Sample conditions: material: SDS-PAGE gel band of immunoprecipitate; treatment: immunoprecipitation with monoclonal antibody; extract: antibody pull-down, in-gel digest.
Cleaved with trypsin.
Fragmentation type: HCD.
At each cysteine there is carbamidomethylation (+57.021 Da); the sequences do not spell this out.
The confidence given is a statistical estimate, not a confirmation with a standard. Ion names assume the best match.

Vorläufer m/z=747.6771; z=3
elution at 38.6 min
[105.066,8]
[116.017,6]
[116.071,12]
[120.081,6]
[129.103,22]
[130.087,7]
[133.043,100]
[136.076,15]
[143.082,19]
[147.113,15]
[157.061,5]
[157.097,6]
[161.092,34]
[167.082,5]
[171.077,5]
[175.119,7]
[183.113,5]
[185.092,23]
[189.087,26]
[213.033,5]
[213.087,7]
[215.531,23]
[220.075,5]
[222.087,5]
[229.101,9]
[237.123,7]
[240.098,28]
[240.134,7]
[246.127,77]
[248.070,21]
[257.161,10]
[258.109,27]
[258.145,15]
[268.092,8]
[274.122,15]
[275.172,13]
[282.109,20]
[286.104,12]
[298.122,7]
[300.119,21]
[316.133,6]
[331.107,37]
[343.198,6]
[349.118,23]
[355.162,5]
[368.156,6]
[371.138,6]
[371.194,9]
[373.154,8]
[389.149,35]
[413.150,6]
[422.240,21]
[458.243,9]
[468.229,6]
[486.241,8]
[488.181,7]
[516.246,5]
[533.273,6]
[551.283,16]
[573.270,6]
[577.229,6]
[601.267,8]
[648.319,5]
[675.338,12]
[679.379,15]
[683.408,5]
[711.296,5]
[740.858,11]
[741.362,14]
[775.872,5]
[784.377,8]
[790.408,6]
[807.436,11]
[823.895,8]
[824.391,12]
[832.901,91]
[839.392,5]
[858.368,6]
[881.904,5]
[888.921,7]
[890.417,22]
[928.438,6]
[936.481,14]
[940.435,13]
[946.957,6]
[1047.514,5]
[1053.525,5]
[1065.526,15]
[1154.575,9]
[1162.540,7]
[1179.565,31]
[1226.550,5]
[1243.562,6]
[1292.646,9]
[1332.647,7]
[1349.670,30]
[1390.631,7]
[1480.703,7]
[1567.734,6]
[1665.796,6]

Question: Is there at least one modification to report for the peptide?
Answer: No modification to report.

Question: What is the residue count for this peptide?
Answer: Number of residues: 19.

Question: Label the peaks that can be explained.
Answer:
133.043 immonium C(cam)
832.901 y14^2+
246.127 internal CI-28
331.107 b3-18
389.149 internal CID
161.092 a2
1179.565 y9
1349.670 y11
240.098 internal EQ-18
258.109 internal EQ
189.087 b2
349.118 b3
185.092 internal PS
890.417 y15^2+
129.103 y1-18
248.070 internal SC
422.240 y3
300.119 internal DPS
282.109 internal DPS-18
551.283 y4
258.145 y2-17
274.122 internal CI
147.113 y1
1065.526 y8
679.379 y5
936.481 y7
741.362 y12^2+ isotope
275.172 y2
675.338 y11^2+
824.391 y14-17^2+
740.858 y12^2+
807.436 y6
257.161 y2-18
1292.646 y10
373.154 internal PSMG
784.377 y13^2+
486.241 internal PSMGL
823.895 y14-18^2+
298.122 internal PSM-18
1162.540 y9-17
213.087 internal DP
130.087 y1-17
1332.647 y11-17
1480.703 y12
120.081 immonium F
1567.734 y13
790.408 y6-17
577.229 b5
157.097 internal PS-28
533.273 y4-18
946.957 y16^2+
316.133 internal PSM
171.077 b2-18
220.075 internal SC-28
881.904 y15-17^2+
167.082 internal PS-18
1047.514 y8-18

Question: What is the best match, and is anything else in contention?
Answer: TSCIDPSMGLNEEQKEFQK
Assignment confidence: 99%

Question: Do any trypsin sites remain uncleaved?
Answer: 1 left uncut: after K15.